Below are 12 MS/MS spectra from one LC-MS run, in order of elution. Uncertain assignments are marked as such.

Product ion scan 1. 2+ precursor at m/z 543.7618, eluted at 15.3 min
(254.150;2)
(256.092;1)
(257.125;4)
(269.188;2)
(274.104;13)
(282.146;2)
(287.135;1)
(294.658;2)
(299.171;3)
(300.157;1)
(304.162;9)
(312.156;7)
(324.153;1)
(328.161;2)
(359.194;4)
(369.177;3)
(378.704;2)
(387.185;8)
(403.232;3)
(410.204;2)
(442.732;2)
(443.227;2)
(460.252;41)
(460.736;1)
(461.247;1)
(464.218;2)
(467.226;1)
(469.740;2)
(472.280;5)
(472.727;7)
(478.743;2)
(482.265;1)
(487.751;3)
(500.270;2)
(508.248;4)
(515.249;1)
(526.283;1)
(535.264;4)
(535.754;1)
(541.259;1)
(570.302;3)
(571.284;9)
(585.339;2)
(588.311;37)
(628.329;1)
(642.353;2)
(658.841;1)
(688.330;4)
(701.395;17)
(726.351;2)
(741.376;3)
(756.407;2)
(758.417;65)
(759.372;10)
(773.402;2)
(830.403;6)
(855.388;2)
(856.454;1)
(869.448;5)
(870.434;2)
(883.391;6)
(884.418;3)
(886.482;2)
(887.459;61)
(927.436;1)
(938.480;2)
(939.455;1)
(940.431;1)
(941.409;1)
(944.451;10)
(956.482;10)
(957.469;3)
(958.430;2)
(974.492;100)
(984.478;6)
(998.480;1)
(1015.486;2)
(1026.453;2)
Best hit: AANAAFSVEGK, carrying a sodium ion in place of a proton (+21.982 Da) at an undetermined site (prob. 40%)
Measured neutral mass: 1085.509 Da
Fragment assignments: b3+ at 257.125, b4+ at 328.161, y9-NH3++ at 464.218, y9++ at 472.727, y10++ at 508.248, y5+ at 541.259, y6+ at 688.330, y7+ at 759.372, y8+ at 830.403, b9+ at 883.391, y9-NH3+ at 927.436, b10+ at 940.431, y9+ at 944.451, y10+ at 1015.486

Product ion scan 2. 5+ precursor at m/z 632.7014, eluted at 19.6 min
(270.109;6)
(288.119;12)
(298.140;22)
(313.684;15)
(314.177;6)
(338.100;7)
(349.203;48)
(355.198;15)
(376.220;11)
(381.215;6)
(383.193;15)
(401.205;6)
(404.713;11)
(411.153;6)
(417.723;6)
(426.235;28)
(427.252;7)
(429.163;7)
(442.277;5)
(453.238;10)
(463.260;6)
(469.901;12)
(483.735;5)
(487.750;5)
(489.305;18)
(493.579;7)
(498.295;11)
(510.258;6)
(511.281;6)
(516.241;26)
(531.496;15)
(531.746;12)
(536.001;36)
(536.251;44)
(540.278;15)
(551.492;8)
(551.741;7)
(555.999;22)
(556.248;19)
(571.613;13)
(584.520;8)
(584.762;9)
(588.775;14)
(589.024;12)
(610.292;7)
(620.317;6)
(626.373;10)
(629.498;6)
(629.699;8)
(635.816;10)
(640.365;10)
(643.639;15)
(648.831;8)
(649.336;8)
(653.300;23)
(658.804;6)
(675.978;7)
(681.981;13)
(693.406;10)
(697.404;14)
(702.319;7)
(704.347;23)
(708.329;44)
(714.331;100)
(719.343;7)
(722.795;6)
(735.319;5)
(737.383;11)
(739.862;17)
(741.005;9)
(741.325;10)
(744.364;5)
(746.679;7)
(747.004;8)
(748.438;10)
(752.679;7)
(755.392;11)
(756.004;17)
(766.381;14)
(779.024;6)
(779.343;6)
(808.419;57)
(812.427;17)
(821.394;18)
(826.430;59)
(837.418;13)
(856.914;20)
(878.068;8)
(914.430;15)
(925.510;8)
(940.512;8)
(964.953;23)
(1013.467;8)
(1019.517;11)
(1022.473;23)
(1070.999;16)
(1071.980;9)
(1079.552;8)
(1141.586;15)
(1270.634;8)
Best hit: unassigned
Measured neutral mass: 3158.471 Da

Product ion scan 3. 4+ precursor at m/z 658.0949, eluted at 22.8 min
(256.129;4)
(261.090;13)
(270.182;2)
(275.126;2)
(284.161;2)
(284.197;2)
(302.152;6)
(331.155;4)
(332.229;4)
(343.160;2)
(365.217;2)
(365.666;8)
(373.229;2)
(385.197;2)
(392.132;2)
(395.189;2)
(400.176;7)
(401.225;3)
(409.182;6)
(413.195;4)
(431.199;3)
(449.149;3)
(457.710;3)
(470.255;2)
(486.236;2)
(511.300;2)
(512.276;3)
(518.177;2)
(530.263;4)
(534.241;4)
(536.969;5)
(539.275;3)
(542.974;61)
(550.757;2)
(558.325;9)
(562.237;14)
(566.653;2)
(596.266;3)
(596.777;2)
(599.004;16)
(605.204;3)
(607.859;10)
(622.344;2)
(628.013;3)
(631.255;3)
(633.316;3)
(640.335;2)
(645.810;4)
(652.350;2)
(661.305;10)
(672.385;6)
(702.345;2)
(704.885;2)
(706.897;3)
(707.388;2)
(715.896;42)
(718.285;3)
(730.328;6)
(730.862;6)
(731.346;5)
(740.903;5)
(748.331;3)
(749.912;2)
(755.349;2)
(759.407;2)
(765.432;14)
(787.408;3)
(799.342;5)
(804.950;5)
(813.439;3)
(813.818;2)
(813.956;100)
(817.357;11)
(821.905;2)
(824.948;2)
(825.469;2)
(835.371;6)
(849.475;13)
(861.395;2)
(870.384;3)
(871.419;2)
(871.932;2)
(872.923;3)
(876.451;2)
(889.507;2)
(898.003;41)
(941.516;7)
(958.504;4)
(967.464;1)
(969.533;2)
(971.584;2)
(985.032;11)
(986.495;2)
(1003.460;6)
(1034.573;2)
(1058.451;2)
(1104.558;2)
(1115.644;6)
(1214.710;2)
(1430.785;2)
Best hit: MEMGLVSSPAPVSEVGSGPEK[Methyl]TIGKK (prob. 60%); alternatively MEMGLVSSPAPVSEVGSGPE[Methyl]KTIGKK (prob. 20%); alternatively MEMGLVSSPAPVSEVGSGPEKTIGK[Methyl]K (prob. 5%)
Same sequence; the site is what is uncertain.
Measured neutral mass: 2628.350 Da
Fragment assignments under the best match: internal-SPA at 256.129, b2+ at 261.090, internal-GLV at 270.182, internal-PVS at 284.161, internal-MGL at 302.152, y3+ at 332.229, internal-SSPA at 343.160, internal-PAPV at 365.217, b3+ at 392.132, internal-MGLV at 401.225, internal-EMGL at 431.199, b4+ at 449.149, a5+ at 534.241, y16+++ at 542.974, y11++ at 558.325, b5+ at 562.237, y17+++ at 566.653, y18+++ at 599.004, y12++ at 607.859, y19+++ at 628.013, b6+ at 661.305, y13++ at 672.385, y14-H2O++ at 706.897, y14-NH3++ at 707.388, y14++ at 715.896, b7-H2O+ at 730.328, b7+ at 748.331, y15++ at 765.432, y16-H2O++ at 804.950, y16++ at 813.956, b8-H2O+ at 817.357, b8+ at 835.371, y17++ at 849.475, y18++ at 898.003, y19++ at 941.516, y9+ at 971.584, y20++ at 985.032, b10+ at 1003.460, y21++ at 1034.573, y11+ at 1115.644, y12+ at 1214.710, y14+ at 1430.785

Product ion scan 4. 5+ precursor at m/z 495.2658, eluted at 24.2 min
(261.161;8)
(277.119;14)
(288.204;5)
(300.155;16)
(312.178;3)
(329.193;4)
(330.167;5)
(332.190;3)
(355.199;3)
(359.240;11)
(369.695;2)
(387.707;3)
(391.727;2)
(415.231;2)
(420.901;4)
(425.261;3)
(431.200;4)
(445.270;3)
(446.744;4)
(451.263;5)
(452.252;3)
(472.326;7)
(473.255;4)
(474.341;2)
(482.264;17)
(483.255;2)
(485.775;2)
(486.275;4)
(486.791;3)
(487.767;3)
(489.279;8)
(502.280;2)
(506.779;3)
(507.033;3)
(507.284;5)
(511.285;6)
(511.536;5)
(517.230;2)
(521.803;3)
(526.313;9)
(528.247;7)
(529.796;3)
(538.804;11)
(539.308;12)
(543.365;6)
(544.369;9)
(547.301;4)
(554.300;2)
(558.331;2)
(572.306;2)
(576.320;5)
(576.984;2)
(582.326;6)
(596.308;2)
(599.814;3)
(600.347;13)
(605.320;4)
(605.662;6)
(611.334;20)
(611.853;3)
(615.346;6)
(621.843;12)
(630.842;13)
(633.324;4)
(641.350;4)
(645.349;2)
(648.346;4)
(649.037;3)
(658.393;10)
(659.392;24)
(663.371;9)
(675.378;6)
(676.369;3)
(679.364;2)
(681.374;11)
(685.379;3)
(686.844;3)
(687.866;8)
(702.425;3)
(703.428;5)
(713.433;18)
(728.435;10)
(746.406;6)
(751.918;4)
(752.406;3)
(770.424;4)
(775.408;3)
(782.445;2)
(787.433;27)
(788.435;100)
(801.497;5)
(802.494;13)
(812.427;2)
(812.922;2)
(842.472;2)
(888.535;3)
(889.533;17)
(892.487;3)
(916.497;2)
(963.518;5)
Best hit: ALDMPLSELKNPSIATQHTLHR (prob. 99%)
Theoretical neutral mass: 2471.2955 Da
Measured neutral mass: 2471.293 Da
Fragment assignments: b3+ at 300.155, y2+ at 312.178, internal-LSE at 330.167, y5++ at 332.190, y6-NH3++ at 387.707, y11+++ at 420.901, y3+ at 425.261, b4+ at 431.200, y7++ at 446.744, y8-H2O++ at 473.255, y8++ at 482.264, y4+ at 526.313, b5+ at 528.247, y9-H2O++ at 529.796, y9++ at 538.804, y14+++ at 539.308, y10++ at 582.326, y16+++ at 611.334, y11-H2O++ at 621.843, y11++ at 630.842, y17+++ at 649.037, y5+ at 663.371, y12-NH3++ at 679.364, y18+++ at 681.374, y12++ at 687.866, b14-H2O++ at 746.406, y13++ at 751.918, y7+ at 892.487, y16++ at 916.497, y8+ at 963.518

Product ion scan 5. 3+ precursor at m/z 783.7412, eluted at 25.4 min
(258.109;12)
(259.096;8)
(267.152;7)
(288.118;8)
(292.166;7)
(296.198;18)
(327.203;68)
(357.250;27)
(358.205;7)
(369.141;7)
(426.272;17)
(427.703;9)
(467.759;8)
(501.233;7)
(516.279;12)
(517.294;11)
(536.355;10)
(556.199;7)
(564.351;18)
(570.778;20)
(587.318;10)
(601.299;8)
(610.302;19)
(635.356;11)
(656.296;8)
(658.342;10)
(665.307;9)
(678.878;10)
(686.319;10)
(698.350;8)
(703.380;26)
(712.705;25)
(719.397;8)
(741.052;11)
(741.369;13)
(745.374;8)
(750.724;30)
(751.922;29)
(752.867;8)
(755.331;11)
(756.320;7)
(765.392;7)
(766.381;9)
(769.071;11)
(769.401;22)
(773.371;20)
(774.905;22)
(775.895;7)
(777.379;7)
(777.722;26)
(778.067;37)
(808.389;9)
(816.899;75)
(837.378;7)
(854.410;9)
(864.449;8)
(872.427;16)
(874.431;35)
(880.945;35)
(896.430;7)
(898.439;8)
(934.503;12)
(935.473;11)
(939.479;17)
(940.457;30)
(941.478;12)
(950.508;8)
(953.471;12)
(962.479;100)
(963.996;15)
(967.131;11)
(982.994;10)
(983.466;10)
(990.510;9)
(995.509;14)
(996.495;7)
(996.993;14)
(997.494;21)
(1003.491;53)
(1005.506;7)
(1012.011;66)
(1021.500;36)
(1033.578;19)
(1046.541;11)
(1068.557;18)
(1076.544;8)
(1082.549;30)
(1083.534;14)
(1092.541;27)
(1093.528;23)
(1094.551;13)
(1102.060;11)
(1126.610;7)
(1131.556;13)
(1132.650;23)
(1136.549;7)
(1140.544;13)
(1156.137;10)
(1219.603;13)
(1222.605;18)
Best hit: VNIVYKPATGNAQEQVELPLK, carrying a calcium ion in place of two protons (+37.947 Da) at an undetermined site (prob. 90%)
Measured neutral mass: 2348.202 Da
Fragment assignments: b3+ at 327.203, y3+ at 357.250, b4+ at 426.272, y19+++ at 712.705, y20+++ at 750.724, p-NH3+++ at 778.067, y15-NH3++ at 808.389, y15++ at 816.899, y7+ at 864.449, y16-NH3++ at 872.427, y16++ at 880.945, b17++ at 940.457, y17-H2O++ at 953.471, y17++ at 962.479, b18++ at 996.993, b18++ isotope at 997.494, y18-NH3++ at 1003.491, y18++ at 1012.011, y19++ at 1068.557, b20++ at 1102.060

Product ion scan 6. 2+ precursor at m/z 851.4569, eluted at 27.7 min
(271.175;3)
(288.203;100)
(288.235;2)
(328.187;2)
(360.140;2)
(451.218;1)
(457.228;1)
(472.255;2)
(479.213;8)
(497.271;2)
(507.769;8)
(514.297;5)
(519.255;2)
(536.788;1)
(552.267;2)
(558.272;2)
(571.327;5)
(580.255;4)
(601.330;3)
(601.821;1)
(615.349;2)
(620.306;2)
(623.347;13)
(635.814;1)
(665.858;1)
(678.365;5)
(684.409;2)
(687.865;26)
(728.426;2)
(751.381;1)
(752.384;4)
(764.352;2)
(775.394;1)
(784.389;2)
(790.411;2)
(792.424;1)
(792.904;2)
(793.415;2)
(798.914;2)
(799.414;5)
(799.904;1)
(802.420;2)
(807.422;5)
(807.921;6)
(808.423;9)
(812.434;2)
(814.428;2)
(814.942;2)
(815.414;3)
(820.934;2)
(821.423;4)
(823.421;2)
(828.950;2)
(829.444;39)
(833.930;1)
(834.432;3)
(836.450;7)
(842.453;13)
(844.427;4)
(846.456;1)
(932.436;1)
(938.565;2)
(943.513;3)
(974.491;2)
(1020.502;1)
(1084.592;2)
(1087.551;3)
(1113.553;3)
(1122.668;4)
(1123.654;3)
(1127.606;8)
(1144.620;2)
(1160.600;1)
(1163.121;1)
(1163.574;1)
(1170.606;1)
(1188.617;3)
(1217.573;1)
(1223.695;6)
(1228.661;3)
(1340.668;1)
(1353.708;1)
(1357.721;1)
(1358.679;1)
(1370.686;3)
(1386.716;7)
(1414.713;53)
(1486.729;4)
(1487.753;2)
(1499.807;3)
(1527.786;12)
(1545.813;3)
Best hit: VVEETPSPILTPELR, carrying a sodium ion in place of a proton (+21.982 Da) at an undetermined site (prob. 90%)
Measured neutral mass: 1700.899 Da
Fragment assignments: y2-NH3+ at 271.175, y2+ at 288.203, b3+ at 328.187, a4+ at 451.218, b4+ at 479.213, y4-NH3+ at 497.271, y4+ at 514.297, a5+ at 552.267, b5+ at 580.255, y5+ at 615.349, y12++ at 687.865, y6+ at 728.426, y13++ at 752.384, b7+ at 764.352, y14-H2O++ at 792.904, y14-NH3++ at 793.415, p-H2O++ at 842.453, y8+ at 938.565, b9+ at 974.491, b10+ at 1087.551, y10+ at 1122.668, b11-H2O+ at 1170.606, b11+ at 1188.617, y11+ at 1223.695, y12-NH3+ at 1357.721, a13+ at 1386.716, b13+ at 1414.713, y13-NH3+ at 1486.729, b14+ at 1527.786

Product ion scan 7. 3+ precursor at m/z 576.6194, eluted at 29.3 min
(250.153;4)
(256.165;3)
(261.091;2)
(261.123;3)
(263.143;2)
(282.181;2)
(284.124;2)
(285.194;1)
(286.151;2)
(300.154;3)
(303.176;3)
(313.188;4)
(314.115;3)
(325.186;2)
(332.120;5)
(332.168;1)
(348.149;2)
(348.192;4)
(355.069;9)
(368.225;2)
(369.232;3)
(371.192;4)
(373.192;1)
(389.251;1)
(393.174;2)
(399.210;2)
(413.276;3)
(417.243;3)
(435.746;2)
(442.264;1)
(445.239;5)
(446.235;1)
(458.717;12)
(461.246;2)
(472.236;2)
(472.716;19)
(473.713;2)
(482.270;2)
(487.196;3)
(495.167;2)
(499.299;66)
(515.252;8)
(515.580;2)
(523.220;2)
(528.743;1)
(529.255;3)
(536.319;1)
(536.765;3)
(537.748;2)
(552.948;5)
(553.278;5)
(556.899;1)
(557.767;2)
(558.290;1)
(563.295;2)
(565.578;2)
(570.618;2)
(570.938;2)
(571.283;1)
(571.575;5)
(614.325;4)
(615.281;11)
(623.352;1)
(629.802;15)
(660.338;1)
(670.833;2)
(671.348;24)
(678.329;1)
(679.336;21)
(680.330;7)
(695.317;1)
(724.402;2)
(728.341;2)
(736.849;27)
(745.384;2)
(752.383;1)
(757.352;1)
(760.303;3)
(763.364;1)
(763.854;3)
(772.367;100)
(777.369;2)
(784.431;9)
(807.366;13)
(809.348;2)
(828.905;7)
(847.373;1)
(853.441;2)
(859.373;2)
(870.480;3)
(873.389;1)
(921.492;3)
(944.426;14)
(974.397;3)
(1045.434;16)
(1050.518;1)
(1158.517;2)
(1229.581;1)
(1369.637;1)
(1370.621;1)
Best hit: ALADVWEHLGDPVQR with a sodium ion in place of a proton (+21.982 Da); the site is not settled (prob. 90%)
Measured neutral mass: 1726.836 Da
Fragment assignments: y4++ at 250.153, b3+ at 256.165, y2-NH3+ at 286.151, internal-LAD at 300.154, y2+ at 303.176, internal-PVQ at 325.186, b4+ at 371.192, y8++ at 461.246, b8++ at 472.716, y4-NH3+ at 482.270, y4+ at 499.299, b9++ at 529.255, y9++ at 536.765, b10++ at 557.767, p-H2O+++ at 570.618, p-NH3+++ at 570.938, y5+ at 614.325, b11++ at 615.281, y10++ at 629.802, y6+ at 671.348, y11++ at 679.336, y12-NH3++ at 728.341, y12++ at 736.849, y13-H2O++ at 763.364, y13-NH3++ at 763.854, y13++ at 772.367, b14++ at 777.369, y7+ at 784.431, b7+ at 807.366, y14++ at 828.905, y8+ at 921.492, b8+ at 944.426

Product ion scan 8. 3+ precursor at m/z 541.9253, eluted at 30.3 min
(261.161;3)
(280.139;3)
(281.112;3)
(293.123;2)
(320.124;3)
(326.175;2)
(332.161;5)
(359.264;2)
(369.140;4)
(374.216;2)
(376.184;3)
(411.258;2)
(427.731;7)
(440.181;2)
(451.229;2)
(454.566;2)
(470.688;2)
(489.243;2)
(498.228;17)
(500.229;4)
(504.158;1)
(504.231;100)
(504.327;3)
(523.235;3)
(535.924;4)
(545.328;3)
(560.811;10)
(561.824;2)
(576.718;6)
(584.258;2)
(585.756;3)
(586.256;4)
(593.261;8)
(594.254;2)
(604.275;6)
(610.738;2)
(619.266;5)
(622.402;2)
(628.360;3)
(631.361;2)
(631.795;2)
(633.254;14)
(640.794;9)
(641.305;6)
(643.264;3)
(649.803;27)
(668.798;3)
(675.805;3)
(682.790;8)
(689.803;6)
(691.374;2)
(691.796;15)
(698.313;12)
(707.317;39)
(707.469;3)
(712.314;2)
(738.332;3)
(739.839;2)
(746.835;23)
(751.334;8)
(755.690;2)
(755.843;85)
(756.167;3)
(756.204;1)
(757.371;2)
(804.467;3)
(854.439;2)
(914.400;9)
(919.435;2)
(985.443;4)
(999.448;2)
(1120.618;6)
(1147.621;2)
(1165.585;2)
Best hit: LPDLGEGVMEGELVK and a calcium ion in place of two protons (+37.947 Da), position not fixed by the fragments (prob. 90%)
Measured neutral mass: 1622.754 Da
Fragment assignments: b3+ at 326.175, y3+ at 359.264, y9++ at 500.229, y14+++ at 504.231, p-H2O+++ at 535.924, y5+ at 545.328, y11-H2O++ at 584.258, y11++ at 593.261, y12-H2O++ at 640.794, y12++ at 649.803, y13-H2O++ at 698.313, y13++ at 707.317, y6+ at 712.314, y14-H2O++ at 746.835, y14++ at 755.843, y9+ at 999.448

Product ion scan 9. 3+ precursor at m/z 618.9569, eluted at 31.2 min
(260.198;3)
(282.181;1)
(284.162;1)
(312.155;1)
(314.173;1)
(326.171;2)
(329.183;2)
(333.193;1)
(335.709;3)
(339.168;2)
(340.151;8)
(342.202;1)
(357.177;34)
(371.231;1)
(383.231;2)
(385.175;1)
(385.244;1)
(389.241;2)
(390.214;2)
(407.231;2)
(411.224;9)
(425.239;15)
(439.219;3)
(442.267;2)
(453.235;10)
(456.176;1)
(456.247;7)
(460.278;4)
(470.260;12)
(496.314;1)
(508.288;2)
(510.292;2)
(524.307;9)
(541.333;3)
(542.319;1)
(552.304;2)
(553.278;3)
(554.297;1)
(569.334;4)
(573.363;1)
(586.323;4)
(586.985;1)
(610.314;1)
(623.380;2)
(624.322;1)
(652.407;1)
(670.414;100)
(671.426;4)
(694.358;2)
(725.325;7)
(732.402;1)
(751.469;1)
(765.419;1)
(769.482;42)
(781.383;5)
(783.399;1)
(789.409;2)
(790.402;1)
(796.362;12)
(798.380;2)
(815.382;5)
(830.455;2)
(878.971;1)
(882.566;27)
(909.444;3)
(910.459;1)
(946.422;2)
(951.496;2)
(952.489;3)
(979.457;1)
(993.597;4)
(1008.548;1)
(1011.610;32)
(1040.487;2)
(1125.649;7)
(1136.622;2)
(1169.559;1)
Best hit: LVDADTAEMIAGDYGWK (prob. 90%)
Theoretical neutral mass: 1853.8506 Da
Measured neutral mass: 1853.849 Da
Fragment assignments: y2+ at 333.193, y3+ at 390.214, y4+ at 553.278, y6+ at 725.325, y7+ at 796.362, b8+ at 815.382, y8+ at 909.444, b9+ at 946.422, y9+ at 1040.487, b12-H2O+ at 1169.559

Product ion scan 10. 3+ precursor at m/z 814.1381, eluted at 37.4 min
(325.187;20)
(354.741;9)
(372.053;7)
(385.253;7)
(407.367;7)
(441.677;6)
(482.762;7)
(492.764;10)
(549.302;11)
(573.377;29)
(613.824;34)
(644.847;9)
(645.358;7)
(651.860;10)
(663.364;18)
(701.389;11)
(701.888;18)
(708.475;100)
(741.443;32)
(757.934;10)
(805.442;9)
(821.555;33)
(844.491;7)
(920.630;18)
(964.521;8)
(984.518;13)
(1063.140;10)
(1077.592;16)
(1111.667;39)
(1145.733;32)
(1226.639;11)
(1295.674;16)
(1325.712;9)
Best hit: M[Oxidation]APPGLINKEDIPQVLPILPLR (prob. 90%)
Theoretical neutral mass: 2439.3923 Da
Measured neutral mass: 2439.392 Da
Fragment assignments: internal-PQV at 325.187, y6++ at 354.741, y3+ at 385.253, y10++ at 573.377, y6+ at 708.475, y20+++ at 741.443, y7+ at 821.555, y8+ at 920.630, y19++ at 1063.140, y20++ at 1111.667, y10+ at 1145.733, b12+ at 1295.674

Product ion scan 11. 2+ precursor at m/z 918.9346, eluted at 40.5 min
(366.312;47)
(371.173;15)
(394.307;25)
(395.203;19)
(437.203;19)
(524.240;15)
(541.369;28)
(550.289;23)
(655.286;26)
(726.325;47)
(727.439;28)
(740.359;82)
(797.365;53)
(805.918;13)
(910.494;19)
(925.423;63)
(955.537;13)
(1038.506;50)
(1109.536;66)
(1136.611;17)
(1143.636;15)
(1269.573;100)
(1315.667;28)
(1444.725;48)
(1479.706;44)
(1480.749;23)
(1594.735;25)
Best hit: EIDPIC[Carbamidomethyl]ALQAAMEGYR (prob. 99%)
Theoretical neutral mass: 1835.8546 Da
Measured neutral mass: 1835.855 Da
Fragment assignments: internal-PIC[Carbamidomethyl] at 371.173, y3+ at 395.203, b4-H2O+ at 437.203, y4+ at 524.240, b5-H2O+ at 550.289, y5+ at 655.286, y6+ at 726.325, y13++ at 740.359, y7+ at 797.365, y8+ at 925.423, y9+ at 1038.506, y10+ at 1109.536, y11+ at 1269.573, y13+ at 1479.706, y14+ at 1594.735

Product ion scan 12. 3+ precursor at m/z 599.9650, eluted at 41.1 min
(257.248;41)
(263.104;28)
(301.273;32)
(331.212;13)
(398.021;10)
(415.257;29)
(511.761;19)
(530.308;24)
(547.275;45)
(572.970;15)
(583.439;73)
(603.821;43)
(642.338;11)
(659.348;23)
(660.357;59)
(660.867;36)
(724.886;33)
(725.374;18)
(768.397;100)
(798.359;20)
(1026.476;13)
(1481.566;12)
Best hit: unidentified
Measured neutral mass: 1796.873 Da

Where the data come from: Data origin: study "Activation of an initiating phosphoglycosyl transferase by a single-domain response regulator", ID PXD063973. In terms of species, the sample is from Myxococcus xanthus DK 1622. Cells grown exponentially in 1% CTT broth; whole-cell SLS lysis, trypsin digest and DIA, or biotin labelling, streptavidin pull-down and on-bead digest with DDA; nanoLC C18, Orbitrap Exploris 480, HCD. The protease here was trypsin. Mass spectrometer: Orbitrap Exploris 480. Fragmentation method: HCD.